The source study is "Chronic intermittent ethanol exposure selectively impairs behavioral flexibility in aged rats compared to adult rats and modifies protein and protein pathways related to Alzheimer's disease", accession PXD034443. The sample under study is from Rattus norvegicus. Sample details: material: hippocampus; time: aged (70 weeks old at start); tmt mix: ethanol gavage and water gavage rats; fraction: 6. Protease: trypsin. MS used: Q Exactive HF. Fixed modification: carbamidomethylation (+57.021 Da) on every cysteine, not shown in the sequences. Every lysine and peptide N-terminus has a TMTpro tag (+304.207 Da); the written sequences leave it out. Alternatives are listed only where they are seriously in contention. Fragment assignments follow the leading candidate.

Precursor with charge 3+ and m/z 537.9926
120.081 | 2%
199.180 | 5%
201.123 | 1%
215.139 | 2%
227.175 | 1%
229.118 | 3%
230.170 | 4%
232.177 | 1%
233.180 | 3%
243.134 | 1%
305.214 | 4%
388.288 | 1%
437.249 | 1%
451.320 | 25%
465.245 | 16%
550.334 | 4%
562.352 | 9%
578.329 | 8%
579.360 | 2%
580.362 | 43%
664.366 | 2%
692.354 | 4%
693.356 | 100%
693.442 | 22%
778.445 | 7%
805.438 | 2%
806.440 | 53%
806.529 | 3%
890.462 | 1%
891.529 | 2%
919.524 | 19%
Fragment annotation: 451.320 = y1 +K, 580.362 = y2 +E, 693.442 = y3 +I, 806.529 = y4 +L, 465.245 = b1 +C, 578.329 = b2 +I, 693.356 = b3 +D, 806.440 = b4 +I, 919.524 = b5 +L, 562.352 = y2-H2O, 437.249 = a1, 550.334 = a2, 778.445 = a4, 891.529 = a5, 199.180 = int IL-CO, 201.123 = int ID-CO, 215.139 = int IE-CO, 227.175 = int IL, 229.118 = int ID, 243.134 = int IE, 305.214 = tag ion
Leading candidate: CIDILIEK
Reliability: 0.99
PTMs: only the fixed ones
Theoretical neutral mass: 1610.9563 Da
Mass error: -0.2 ppm
Share of listed intensity explained: 94%
Cleavages seen: 7 of 7
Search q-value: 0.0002
From protein: Cullin-1 (Cul1, B1WBY1)
Organism: Rattus norvegicus
Order taken from the database: none